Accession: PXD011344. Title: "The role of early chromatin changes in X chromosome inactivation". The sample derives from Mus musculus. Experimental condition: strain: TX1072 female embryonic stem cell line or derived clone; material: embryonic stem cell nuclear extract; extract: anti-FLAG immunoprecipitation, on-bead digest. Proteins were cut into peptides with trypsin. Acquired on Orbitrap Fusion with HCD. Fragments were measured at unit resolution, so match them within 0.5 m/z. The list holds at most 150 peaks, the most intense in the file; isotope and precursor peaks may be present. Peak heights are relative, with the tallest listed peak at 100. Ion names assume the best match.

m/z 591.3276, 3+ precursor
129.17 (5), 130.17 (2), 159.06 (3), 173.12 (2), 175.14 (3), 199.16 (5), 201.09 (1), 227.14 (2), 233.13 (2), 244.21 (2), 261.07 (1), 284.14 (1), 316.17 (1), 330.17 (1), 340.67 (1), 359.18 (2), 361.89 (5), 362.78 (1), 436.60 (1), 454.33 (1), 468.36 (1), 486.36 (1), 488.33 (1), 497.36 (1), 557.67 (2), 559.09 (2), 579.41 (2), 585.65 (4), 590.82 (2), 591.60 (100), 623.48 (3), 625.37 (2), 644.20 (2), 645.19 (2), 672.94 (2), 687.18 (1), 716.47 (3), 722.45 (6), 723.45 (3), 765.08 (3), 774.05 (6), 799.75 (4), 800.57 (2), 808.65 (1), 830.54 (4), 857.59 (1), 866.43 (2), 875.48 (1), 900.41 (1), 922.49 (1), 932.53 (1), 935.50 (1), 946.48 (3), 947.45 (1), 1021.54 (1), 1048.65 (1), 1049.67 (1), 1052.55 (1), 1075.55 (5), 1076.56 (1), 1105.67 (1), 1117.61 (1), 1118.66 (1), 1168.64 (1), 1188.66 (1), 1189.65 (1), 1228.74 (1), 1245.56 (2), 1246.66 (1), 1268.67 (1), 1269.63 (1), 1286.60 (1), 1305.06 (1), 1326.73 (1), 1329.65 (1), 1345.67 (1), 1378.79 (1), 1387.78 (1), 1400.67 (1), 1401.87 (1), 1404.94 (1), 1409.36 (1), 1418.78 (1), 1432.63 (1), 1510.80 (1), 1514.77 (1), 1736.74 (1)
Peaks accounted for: 175.14 -> y1, 488.33 -> y4, 716.47 -> y6, 436.60 -> y7++, 557.67 -> y9++, 687.18 -> y11++, 765.08 -> y12++, 808.65 -> y13++, 244.21 -> b3, 900.41 -> b8, 799.75 -> b14++, 1168.64 -> b10-NH3, 129.17 -> a2, 585.65 -> prec-H2O+++
Possible sequences: {"GVSREEIEREVSILR": "99%"}
Modifications: none
Monoisotopic mass: 1770.9588 Da
Matched intensity: 14%
Species: Mus musculus